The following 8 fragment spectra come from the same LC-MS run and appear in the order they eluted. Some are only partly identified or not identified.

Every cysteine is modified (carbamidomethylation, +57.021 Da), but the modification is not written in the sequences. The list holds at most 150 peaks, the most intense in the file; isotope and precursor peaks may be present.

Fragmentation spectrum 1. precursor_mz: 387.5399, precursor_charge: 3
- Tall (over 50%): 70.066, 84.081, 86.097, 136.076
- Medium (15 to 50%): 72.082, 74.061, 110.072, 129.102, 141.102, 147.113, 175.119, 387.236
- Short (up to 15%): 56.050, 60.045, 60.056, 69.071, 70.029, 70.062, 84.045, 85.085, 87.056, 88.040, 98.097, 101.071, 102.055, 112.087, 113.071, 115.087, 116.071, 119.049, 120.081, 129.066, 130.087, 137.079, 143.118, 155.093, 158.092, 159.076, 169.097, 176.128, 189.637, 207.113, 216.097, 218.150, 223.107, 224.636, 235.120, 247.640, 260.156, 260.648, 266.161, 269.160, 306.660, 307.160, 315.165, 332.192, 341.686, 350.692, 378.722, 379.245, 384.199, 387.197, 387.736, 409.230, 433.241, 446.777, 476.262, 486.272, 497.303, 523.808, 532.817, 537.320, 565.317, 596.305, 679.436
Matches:
* HKIDAYTNAK (firm)
Formula: C51H81N15O16
Error: -0.6 ppm
Taxon: Phaeocystis antarctica
Ion assignments: 74.061 (y_1++); 84.081 (imm. K-NH3); 85.085 (imm. K-NH3 13C); 86.097 (imm. L/I); 87.056 (imm. N); 88.040 (imm. D); 110.072 (imm. H); 129.102 (y_1-H2O+); 130.087 (y_1-NH3+); 136.076 (imm. Y); 137.079 (imm. Y 13C); 147.113 (y_1+); 218.150 (y_2+); 247.640 (b_4++); 266.161 (b_2+); 315.165 (y_3-NH3+); 332.192 (y_3+); 379.245 (b_3+); 433.241 (y_4+); 476.262 (b_4-H2O+); 596.305 (y_5+)

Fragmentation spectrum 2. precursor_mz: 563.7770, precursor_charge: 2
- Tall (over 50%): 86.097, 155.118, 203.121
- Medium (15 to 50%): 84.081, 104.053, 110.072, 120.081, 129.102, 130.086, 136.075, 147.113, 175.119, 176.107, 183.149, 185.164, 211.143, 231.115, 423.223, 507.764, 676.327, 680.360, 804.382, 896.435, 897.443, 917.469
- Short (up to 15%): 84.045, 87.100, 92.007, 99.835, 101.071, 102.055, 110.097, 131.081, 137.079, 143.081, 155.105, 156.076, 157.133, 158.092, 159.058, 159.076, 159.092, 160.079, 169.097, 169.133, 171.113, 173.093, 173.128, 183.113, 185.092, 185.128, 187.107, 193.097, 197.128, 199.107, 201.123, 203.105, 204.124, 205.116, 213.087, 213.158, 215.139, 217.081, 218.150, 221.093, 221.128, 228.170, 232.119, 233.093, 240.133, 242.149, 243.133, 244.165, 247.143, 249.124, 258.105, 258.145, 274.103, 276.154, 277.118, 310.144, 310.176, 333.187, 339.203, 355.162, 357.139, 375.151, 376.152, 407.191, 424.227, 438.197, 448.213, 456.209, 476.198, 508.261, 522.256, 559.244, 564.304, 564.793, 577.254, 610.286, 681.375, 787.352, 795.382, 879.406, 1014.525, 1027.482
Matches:
* VMTDGTVFEK (firm)
Formula: C49H79N11O17S
Error: +1.6 ppm
Taxon: Phaeocystis antarctica
Ion assignments: 84.045 (imm. E-H2O); 84.081 (imm. K-NH3); 102.055 (imm. E); 104.053 (imm. M); 120.081 (imm. F); 129.102 (y_1-H2O+); 130.086 (y_1-NH3+); 147.113 (y_1+); 203.121 (a_2+); 204.124 (a_2+ 13C); 231.115 (b_2+); 232.119 (b_2+ 13C); 258.145 (y_2-H2O+); 274.103 (TDG internal); 276.154 (y_2+); 375.151 (TDGT internal); 423.223 (y_3+); 424.227 (y_3+ 13C); 680.360 (y_6+); 795.382 (y_7+); 879.406 (y_8-NH3+); 896.435 (y_8+); 897.443 (y_8+ 13C); 1027.482 (y_9+)

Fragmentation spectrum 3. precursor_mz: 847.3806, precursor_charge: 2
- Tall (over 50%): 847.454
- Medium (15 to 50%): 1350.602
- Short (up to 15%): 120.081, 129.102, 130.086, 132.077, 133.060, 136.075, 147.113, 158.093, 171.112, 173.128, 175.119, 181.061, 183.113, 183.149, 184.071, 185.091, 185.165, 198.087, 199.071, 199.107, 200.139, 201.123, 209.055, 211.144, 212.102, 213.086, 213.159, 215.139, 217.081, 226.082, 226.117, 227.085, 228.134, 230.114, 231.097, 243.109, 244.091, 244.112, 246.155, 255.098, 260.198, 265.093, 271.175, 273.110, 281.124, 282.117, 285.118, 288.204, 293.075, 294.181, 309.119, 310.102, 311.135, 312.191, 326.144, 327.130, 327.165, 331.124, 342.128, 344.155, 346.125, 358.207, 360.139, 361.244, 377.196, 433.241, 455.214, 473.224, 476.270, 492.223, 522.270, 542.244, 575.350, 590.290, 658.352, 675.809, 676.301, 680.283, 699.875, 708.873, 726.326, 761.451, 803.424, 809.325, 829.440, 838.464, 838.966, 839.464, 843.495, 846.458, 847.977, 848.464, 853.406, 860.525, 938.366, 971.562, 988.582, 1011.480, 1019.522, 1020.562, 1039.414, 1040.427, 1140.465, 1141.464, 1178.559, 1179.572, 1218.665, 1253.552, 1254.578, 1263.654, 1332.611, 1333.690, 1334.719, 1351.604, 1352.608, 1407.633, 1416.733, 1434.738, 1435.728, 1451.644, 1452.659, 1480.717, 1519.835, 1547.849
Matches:
* NQTPITTEEGMDMAR (firm)
Formula: C67H112N20O27S2
Error: +1.1 ppm
Taxon: Phaeocystis antarctica
Ion assignments: 158.093 (y_1-NH3+); 171.112 (TP-CO internal); 175.119 (y_1+); 183.149 (PI-CO internal); 199.107 (TP internal); 211.144 (PI internal); 212.102 (QT-H2O internal); 213.086 (TE-H2O internal); 215.139 (IT internal); 226.082 (b_2-NH3+); 227.085 (b_2-NH3+ 13C); 230.114 (QT internal); 231.097 (TE internal); 243.109 (b_2+); 244.112 (b_2+ 13C); 246.155 (y_2+); 294.181 (TPI-H2O internal); 312.191 (TPI internal); 326.144 (b_3-H2O+); 327.130 (b_3-NH3+); 327.165 (QTP internal); 342.128 (TEE-H2O internal); 344.155 (b_3+); 360.139 (TEE internal); 377.196 (y_3+); 492.223 (y_4+); 675.809 (y_12++); 680.283 (y_6+); 726.326 (y_13++); 809.325 (y_7+); 938.366 (y_8+); 1039.414 (y_9+); 1140.465 (y_10+); 1141.464 (y_10+ 13C); 1253.552 (y_11+); 1350.602 (y_12+); 1351.604 (y_12+ 13C); 1352.608 (y_12+ 13C2); 1451.644 (y_13+); 1452.659 (y_13+ 13C)

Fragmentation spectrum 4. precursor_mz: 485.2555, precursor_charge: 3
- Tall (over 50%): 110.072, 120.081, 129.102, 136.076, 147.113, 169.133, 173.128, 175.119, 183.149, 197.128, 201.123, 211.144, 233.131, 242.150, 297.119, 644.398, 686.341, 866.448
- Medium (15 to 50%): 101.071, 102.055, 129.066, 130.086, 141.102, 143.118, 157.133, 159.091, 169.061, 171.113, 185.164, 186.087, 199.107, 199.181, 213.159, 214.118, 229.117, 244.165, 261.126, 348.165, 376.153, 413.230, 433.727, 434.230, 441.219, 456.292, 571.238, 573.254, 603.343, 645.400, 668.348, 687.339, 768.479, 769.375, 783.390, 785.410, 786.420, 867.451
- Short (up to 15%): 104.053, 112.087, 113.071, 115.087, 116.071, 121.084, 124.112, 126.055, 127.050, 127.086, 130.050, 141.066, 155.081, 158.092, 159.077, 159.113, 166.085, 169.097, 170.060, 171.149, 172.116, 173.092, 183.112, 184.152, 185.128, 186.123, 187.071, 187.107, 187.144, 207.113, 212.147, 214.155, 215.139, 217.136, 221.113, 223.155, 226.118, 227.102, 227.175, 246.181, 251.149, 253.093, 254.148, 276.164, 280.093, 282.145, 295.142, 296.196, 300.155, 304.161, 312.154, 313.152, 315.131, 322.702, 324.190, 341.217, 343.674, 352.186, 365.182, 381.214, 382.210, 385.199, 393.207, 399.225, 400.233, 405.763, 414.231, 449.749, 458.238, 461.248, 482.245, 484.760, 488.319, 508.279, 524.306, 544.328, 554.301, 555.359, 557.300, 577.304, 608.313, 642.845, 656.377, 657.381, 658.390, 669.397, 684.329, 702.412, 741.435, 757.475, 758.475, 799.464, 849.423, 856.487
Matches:
* EGQIGAIVLCHTR (firm)
Formula: C61H104N20O19S
Error: -4.2 ppm
Ion assignments: 101.071 (imm. Q); 102.055 (a_1+); 110.072 (imm. H); 112.087 (imm. R-NH3); 158.092 (y_1-NH3+); 159.077 (a_2+); 169.061 (b_2-H2O+); 175.119 (y_1+); 187.071 (b_2+); 207.113 (y_3++); 276.164 (y_2+); 297.119 (b_3-H2O+); 315.131 (b_3+); 343.674 (y_5++); 393.207 (y_6++); 413.230 (y_3+); 414.231 (y_3+ 13C); 449.749 (y_7++); 573.254 (y_4+); 686.341 (y_5+); 687.339 (y_5+ 13C); 785.410 (y_6+); 786.420 (y_6+ 13C)

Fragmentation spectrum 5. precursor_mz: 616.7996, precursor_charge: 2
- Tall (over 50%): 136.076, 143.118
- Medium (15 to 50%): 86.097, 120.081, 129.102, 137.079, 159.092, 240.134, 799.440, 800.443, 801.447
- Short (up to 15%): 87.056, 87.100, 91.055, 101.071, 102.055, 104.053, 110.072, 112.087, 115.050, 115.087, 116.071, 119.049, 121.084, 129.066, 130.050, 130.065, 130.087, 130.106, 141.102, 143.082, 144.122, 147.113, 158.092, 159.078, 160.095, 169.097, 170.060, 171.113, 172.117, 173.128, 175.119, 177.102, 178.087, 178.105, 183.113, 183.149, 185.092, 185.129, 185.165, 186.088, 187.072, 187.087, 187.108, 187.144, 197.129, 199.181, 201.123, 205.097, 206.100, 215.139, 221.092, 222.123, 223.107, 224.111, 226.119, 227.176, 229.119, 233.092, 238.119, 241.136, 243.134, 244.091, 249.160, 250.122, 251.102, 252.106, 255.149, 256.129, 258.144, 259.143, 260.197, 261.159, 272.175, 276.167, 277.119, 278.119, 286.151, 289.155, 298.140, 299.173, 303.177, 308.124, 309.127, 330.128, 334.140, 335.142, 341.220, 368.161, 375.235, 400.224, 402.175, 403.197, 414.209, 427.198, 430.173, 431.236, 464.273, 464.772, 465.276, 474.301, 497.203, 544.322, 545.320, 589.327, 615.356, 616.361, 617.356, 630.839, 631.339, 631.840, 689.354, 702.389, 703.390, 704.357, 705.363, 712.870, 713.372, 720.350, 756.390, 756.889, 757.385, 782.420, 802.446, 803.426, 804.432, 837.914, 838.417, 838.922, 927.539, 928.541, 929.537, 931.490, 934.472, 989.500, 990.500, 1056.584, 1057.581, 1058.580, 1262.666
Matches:
* GGEWVDDVVTR (good)
Formula: C53H81N15O19
Error: +1.1 ppm
Taxon: Phaeocystis antarctica
Ion assignments: 87.056 (a_2+); 102.055 (imm. E); 112.087 (imm. R-NH3); 115.050 (b_2+); 158.092 (y_1-NH3+); 159.092 (imm. W); 160.095 (imm. W 13C); 175.119 (y_1+); 244.091 (b_3+); 259.143 (y_2-NH3+); 276.167 (y_2+); 375.235 (y_3+); 402.175 (a_4+); 430.173 (b_4+); 474.301 (y_4+); 589.327 (y_5+); 704.357 (y_6+); 705.363 (y_6+ 13C); 803.426 (y_7+); 804.432 (y_7+ 13C); 989.500 (y_8+); 990.500 (y_8+ 13C)
Another precursor seems to contribute: GIYSYGFEKPSAIQQR (3+, m/z 615.32): 171.113 (b_2+); 303.177 (y_2+); 431.236 (y_3+); 544.322 (y_4+); 615.356 (y_5+); 702.389 (y_6+); 799.440 (y_7+); 927.539 (y_8+); 1056.584 (y_9+)

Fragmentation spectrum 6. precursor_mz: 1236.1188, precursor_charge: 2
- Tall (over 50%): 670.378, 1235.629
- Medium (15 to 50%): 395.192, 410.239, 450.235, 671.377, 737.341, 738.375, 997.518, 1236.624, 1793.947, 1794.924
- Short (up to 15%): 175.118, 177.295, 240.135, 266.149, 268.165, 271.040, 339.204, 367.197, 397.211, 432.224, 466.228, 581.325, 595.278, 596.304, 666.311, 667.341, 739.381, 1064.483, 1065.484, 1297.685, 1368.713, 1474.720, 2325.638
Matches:
* AAPAVEQAPPAEAEAAPETPPATTIA (tentative)
Ion assignments: 240.135 (b_3+); 266.149 (APP internal); 268.165 (PAV internal); 339.204 (APAV internal); 367.197 (TPPA internal); 395.192 (PPAE internal); 397.211 (PAVE internal); 410.239 (b_5+); 466.228 (PPAEA internal); 596.304 (PAVEQA internal); 667.341 (b_7+); 670.378 (y_7+); 671.377 (y_7+ 13C); 738.375 (b_8+); 739.381 (b_8+ 13C); 997.518 (y_10+); 1474.720 (b_16+)

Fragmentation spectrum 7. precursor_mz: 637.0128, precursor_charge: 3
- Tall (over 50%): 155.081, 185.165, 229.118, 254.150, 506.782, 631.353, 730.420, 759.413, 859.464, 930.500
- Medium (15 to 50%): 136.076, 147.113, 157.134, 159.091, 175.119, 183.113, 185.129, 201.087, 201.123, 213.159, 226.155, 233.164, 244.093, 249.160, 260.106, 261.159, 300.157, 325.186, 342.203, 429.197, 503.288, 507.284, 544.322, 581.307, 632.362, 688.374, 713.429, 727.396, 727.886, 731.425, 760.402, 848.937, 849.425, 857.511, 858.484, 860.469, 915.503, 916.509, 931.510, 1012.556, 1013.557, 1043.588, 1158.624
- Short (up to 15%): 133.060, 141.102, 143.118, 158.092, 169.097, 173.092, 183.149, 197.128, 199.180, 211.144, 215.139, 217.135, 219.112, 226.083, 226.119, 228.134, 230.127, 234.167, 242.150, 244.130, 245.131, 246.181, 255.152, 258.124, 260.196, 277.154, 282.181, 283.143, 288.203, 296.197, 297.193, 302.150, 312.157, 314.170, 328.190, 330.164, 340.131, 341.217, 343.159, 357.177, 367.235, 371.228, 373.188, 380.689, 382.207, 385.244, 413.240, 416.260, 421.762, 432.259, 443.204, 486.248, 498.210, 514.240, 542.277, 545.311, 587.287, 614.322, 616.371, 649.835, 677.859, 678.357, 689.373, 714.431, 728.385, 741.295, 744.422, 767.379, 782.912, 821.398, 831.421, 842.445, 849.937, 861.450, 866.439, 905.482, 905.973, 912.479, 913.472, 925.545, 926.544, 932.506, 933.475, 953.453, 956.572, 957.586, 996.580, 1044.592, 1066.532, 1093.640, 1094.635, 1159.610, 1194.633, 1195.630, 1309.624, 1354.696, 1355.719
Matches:
* VLDQVCTHVLQIDQLK (good)
Formula: C83H141N23O26S
Error: +1.4 ppm
Taxon: Phaeocystis antarctica
Ion assignments: 147.113 (y_1+); 185.165 (a_2+); 213.159 (b_2+); 260.196 (y_2+); 328.190 (b_3+); 371.228 (y_3-NH3+); 486.248 (y_4-NH3+); 503.288 (y_4+); 616.371 (y_5+); 677.859 (y_11++); 678.357 (y_11++ 13C); 727.396 (y_12++); 744.422 (y_6+); 782.912 (y_13-NH3++); 848.937 (y_14++); 857.511 (y_7+); 905.482 (y_15++); 953.453 (b_8+); 956.572 (y_8+); 1093.640 (y_9+); 1094.635 (y_9+ 13C); 1354.696 (y_11+)
Another precursor seems to contribute: LDLAEVSQQLR (2+, m/z 636.35): 175.119 (y_1+); 229.118 (b_2+); 288.203 (y_2+); 342.203 (b_3+); 413.240 (b_4+); 416.260 (y_3+); 542.277 (b_5+); 544.322 (y_4+); 631.353 (y_5+); 728.385 (b_7+); 730.420 (y_6+); 859.464 (y_7+); 930.500 (y_8+); 1043.588 (y_9+)

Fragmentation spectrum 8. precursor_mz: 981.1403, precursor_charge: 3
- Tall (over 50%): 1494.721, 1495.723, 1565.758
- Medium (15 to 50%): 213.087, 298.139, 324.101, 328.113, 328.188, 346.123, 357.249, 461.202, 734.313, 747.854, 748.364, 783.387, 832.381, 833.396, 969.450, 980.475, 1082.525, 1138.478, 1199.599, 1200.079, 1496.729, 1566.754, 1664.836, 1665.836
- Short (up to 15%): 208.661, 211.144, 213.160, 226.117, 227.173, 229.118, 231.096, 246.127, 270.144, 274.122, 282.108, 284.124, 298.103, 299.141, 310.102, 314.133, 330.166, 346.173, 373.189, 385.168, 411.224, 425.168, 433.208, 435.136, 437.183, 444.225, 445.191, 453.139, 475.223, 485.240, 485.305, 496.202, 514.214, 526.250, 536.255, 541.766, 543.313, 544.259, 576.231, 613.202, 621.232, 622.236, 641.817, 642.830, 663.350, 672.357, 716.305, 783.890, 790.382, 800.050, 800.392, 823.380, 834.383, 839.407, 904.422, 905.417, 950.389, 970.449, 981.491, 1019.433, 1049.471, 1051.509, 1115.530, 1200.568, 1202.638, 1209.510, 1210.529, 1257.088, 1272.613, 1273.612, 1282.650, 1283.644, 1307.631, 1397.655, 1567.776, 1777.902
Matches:
* VVETDPAEYCIVAPDTVIHCEGEPIK (firm)
Formula: C128H201N31O44S2
Error: +3.6 ppm
Ion assignments: 211.144 (PI internal); 213.087 (DP internal); 213.160 (IV internal); 229.118 (VE internal); 231.096 (ET internal); 246.127 (CI-CO internal); 274.122 (CI internal); 284.124 (DPA internal); 298.139 (PAE internal); 299.141 (PAE internal 13C); 314.133 (TDP internal); 324.101 (YC internal); 328.113 (ETD-H2O internal); 328.188 (b_3+); 330.166 (VET internal); 346.123 (ETD internal); 357.249 (y_3+); 373.189 (CIV internal); 385.168 (TDPA internal); 411.224 (b_4-H2O+); 437.183 (YCI internal); 444.225 (CIVA internal); 445.191 (VETD internal); 461.202 (PAEY internal); 526.250 (b_5-H2O+); 536.255 (YCIV internal); 541.766 (y_9++); 543.313 (y_5+); 544.259 (b_5+); 621.232 (PAEYC internal); 622.236 (PAEYC internal 13C); 641.817 (y_11++); 663.350 (PDTVIH internal); 672.357 (y_6+); 734.313 (PAEYCI internal); 747.854 (y_13++); 783.387 (y_14++); 783.890 (y_14++ 13C); 823.380 (b_8-H2O+); 832.381 (y_7+); 969.450 (y_8+); 970.449 (y_8+ 13C); 1082.525 (y_9+); 1115.530 (y_19++); 1257.088 (y_22++); 1282.650 (y_11+); 1307.631 (y_23++); 1397.655 (y_12+); 1494.721 (y_13+); 1495.723 (y_13+ 13C); 1496.729 (y_13+ 13C2); 1565.758 (y_14+); 1566.754 (y_14+ 13C); 1664.836 (y_15+); 1665.836 (y_15+ 13C); 1777.902 (y_16+)

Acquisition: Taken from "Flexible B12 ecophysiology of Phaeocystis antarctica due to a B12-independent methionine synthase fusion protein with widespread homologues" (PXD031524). Material from Phaeocystis antarctica was analysed. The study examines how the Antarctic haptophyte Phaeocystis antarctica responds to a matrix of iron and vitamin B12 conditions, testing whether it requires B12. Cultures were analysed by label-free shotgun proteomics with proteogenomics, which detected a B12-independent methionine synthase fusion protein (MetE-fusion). Enzyme used for proteolysis: trypsin. MS/MS acquired on Q Exactive.